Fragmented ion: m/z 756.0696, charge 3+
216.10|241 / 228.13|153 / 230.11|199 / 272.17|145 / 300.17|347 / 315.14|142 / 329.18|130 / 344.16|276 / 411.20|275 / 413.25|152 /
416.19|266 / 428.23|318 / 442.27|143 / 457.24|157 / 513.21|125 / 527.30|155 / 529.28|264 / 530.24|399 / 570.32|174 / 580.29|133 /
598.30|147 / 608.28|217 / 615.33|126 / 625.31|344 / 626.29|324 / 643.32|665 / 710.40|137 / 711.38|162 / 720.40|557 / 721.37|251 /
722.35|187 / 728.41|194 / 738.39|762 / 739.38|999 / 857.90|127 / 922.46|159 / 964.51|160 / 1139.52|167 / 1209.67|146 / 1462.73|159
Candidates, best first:
1) EPLTIIHPLLGC[+57.0215]SDPYALTR - toss-up, 60%
2) another sequence or form - toss-up, 40%
Peak annotations: 720.40 -> y6; 1139.52 -> y10; 1462.73 -> y13; 922.46 -> y8

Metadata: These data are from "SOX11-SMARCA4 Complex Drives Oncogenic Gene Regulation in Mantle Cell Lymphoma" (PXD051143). This sample is of Homo sapiens origin. Conditions of this sample: strain: JVM2; material: nuclear protein extract; genotype: BioID2 only (control); treatment: doxycycline 0.1 ug/mL and biotin 50 uM; time: 24 h; extract: streptavidin pull-down of biotinylated proteins. Proteins were digested with trypsin. Instrument used: Orbitrap Fusion Lumos. Fragmentation used: HCD.